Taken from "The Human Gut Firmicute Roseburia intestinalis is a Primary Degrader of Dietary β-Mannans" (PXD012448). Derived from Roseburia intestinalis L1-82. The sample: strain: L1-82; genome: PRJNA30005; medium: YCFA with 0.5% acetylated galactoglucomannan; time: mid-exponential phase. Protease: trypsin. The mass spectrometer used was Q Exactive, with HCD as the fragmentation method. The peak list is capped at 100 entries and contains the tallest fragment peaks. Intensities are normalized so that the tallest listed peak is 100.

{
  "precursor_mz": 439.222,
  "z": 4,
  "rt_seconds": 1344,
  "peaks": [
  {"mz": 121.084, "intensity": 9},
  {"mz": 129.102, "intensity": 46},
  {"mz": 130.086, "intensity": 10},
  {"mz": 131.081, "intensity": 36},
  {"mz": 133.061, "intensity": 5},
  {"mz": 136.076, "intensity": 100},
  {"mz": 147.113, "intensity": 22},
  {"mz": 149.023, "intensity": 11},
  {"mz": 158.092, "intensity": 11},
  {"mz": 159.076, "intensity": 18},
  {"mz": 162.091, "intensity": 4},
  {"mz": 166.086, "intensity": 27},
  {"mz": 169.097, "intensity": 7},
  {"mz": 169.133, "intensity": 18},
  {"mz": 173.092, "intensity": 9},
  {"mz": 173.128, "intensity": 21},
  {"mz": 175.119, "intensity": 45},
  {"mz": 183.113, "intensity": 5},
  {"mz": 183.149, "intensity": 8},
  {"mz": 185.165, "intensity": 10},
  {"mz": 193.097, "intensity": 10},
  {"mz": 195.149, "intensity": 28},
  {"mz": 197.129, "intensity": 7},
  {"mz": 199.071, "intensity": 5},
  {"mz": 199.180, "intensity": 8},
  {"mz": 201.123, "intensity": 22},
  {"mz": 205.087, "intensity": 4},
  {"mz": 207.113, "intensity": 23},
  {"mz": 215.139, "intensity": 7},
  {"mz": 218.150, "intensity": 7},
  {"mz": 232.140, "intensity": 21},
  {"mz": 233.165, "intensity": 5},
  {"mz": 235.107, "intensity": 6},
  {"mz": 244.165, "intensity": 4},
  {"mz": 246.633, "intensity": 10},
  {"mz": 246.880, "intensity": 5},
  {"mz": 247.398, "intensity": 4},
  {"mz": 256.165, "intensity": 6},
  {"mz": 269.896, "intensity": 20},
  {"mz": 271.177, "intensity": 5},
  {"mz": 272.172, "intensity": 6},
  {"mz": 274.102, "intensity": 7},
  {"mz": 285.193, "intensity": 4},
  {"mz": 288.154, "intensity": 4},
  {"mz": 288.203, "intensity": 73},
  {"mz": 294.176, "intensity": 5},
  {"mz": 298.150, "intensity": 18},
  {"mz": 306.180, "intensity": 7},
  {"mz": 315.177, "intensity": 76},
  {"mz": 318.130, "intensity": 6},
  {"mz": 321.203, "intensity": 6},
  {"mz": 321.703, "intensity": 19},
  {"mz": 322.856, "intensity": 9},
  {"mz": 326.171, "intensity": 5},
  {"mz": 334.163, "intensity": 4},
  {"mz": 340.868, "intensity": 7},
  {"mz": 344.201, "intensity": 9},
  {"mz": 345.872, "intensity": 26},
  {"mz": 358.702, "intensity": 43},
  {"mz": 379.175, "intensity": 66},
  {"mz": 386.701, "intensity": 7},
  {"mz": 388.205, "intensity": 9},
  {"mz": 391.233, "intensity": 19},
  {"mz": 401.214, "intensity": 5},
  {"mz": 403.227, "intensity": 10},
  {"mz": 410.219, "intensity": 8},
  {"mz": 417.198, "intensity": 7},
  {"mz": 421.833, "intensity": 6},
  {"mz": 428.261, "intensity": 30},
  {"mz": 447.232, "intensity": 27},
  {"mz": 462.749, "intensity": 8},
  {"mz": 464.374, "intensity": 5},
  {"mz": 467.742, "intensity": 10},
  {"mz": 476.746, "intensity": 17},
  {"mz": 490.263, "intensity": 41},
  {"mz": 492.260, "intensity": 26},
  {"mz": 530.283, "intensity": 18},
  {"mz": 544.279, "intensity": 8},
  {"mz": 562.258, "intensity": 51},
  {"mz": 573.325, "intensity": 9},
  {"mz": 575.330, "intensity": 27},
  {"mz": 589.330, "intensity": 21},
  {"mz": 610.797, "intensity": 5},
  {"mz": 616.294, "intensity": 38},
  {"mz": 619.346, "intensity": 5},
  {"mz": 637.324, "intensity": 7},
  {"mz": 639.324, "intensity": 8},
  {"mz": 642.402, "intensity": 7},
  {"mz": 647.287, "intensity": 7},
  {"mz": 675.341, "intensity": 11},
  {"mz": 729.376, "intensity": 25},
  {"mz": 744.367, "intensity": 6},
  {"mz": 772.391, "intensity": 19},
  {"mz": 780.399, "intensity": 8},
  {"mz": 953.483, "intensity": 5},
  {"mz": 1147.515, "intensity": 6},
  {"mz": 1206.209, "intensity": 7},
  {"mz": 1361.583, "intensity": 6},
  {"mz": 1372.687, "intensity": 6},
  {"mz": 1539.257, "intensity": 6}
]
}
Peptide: SADGKHAITAYFIM[+15.9949]GR
Est. probability: 0.99
PTMs: oxidation on M14; Matched intensity: 33%; Neutral mass: 1752.859 Da; Stretches of unproven order: S1-A2, G4-A7, T9-A10
Assignments:
131.081,a2
136.076,immonium Y
158.092,y1-NH3
159.076,b2
175.119,y1
232.140,y2
246.633,y4++
274.102,b3
315.177,y3-CH4SO
334.163,b7++
379.175,y3
428.261,y4-CH4SO
467.742,b10-H2O++
476.746,b10++
492.260,y4
544.279,y9++
575.330,y5-CH4SO
639.324,y5
780.399,b8